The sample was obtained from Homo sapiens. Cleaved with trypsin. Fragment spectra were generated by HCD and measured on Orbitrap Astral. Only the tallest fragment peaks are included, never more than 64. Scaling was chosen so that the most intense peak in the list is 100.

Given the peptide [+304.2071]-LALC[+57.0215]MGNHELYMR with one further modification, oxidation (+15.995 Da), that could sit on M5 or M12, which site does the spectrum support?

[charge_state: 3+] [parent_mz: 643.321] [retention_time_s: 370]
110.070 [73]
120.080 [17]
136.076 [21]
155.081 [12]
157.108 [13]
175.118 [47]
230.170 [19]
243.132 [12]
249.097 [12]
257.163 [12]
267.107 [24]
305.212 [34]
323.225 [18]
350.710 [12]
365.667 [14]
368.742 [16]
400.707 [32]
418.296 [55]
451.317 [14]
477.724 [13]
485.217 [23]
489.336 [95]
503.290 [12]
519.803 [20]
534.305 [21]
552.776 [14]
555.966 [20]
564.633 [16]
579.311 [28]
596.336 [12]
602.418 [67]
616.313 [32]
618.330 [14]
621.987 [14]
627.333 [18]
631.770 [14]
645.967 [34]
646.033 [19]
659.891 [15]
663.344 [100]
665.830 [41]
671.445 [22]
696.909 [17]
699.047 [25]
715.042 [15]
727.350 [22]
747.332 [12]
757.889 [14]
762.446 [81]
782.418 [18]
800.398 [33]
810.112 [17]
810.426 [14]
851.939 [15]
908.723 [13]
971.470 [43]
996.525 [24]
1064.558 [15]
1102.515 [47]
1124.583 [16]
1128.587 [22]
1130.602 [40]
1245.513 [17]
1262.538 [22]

The modification is located at M12, i.e. [+304.2071]-LALC[+57.0215]MGNHELYM[+15.9949]R. Ion evidence (y3 at 485.217, b9(2+) at 665.830 and y5 at 727.350) fits M12, not M5.

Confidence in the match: 99%
Peaks accounted for: 663.34 (y5-CH4SO), 489.34 (b2), 762.45 (b4), 110.07 (imm(H)), 602.42 (b3), 418.30 (b1), 175.12 (y1), 971.47 (y8-CH4SO), 665.83 (b9(2+)), 305.21 (whole tag), 800.40 (y6-CH4SO), 485.22 (y3), 727.35 (y5), 1262.54 (y10-CH4SO), 534.31 (y4-CH4SO), 136.08 (imm(Y)), 1064.56 (b7), 621.99 (p-CH4SO(3+)), 157.11 (y1-H2O)